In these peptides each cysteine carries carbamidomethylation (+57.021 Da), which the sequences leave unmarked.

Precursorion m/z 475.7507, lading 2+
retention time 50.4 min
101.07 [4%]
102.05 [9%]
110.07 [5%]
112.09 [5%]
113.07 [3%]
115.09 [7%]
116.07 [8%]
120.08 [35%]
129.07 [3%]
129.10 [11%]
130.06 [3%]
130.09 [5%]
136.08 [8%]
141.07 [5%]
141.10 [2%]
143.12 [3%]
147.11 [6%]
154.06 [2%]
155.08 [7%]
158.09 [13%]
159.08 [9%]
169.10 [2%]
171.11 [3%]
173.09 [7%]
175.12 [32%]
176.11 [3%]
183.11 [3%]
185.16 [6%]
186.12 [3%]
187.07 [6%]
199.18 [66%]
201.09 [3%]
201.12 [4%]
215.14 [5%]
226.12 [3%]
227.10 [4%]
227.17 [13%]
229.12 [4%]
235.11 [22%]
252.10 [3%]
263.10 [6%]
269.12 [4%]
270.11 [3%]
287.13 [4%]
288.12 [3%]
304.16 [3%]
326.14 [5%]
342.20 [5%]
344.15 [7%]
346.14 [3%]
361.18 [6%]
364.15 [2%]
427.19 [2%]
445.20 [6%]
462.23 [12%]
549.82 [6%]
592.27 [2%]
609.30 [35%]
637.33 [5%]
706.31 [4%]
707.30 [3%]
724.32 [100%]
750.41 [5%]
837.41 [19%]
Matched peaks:
- 175.12: y_1 +R
- 304.16: y_2 +E
- 361.18: y_3 +G
- 462.23: y_4 +T
- 609.30: y_5 +F
- 724.32: y_6 +D
- 837.41: y_7 +I
- 227.17: b_2 +II
- 342.20: b_3 +D
- 158.09: y_1-NH3
- 287.13: y_2-NH3
- 344.15: y_3-NH3
- 445.20: y_4-NH3
- 592.27: y_5-NH3
- 706.31: y_6-H2O
- 707.30: y_6-NH3
- 199.18: a_2
- 141.07: internal TG-H2O
- 159.08: internal TG
- 187.07: internal GE
- 201.12: internal ID-CO
- 229.12: internal ID
- 235.11: internal DF-CO
- 263.10: internal DF
- 270.11: internal TGE-H2O
- 288.12: internal TGE
- 346.14: internal DFT-H2O
- 364.15: internal DFT
- 102.05: immonium E
- 112.09: immonium R-NH3
- 120.08: immonium F
Peptide matches:
- IIDFTGER, 0.99
Mods: none; Chemical formula: C42H67N11O14; Calculated mass: 949.4869 Da; Share of listed intensity explained: 75%; Precursor neutral mass: 949.487 Da; Stretches of unproven order: none

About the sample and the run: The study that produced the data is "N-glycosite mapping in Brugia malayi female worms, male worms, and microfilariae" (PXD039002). organism=Brugia malayi. Experimental condition: material: microfilariae; time: microfilariae; treatment: PNGase F deglycosylation in 18O water; extract: total tryptic peptides (no enrichment). The proteins had been digested by trypsin. Instrument: Q Exactive, HCD.